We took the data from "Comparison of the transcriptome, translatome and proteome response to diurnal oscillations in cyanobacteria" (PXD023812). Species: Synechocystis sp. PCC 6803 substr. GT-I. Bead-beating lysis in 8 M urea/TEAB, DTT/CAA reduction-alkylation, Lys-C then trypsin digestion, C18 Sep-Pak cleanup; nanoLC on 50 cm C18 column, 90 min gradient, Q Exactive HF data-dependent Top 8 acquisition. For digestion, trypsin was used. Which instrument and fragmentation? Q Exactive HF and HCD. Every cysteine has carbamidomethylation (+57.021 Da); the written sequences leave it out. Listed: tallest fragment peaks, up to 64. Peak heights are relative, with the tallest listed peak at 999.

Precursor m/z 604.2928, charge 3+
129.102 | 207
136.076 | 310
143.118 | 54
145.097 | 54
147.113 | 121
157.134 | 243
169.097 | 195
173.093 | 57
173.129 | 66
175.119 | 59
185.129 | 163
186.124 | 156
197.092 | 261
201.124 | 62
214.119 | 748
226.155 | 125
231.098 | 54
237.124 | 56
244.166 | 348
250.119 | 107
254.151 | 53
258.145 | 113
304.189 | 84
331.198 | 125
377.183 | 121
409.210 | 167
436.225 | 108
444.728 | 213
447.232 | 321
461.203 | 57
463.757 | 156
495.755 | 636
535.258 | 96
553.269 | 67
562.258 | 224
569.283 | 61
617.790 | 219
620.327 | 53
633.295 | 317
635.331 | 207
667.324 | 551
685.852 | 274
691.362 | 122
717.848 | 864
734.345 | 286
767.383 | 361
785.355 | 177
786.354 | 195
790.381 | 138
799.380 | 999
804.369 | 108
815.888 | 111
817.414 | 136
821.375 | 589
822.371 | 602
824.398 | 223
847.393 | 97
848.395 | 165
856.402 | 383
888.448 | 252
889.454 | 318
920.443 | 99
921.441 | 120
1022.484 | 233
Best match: VNYTVEDIRADGM[Oxidation]SPK, secure, 99%
Formula: C76H123N21O28S
Mass error: -0.1 ppm
Bond coverage: 11 of 15
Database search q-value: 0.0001
Taxon: Synechocystis sp.
Measured neutral mass: 1809.857 Da
Fragment matches:
  129.102 y1-H2O
  136.076 imm Y
  147.113 y1
  173.129 int. TV-CO
  186.124 a2
  197.092 b2-NH3
  201.124 int. TV
  214.119 b2
  226.155 y2-H2O
  244.166 y2
  331.198 y3
  377.183 b3
  461.203 b4-NH3
  463.757 y9-CH4SO++
  495.755 y9++
  535.258 y5
  553.269 y10++
  617.790 y11++
  667.324 b12++
  685.852 y13-CH4SO++
  717.848 y13++
  767.383 y14-CH4SO++
  790.381 y14-H2O++
  799.380 y14++
  821.375 b7
  822.371 b7 M+1
  824.398 y15-CH4SO++
  847.393 y15-H2O++
  856.402 y15++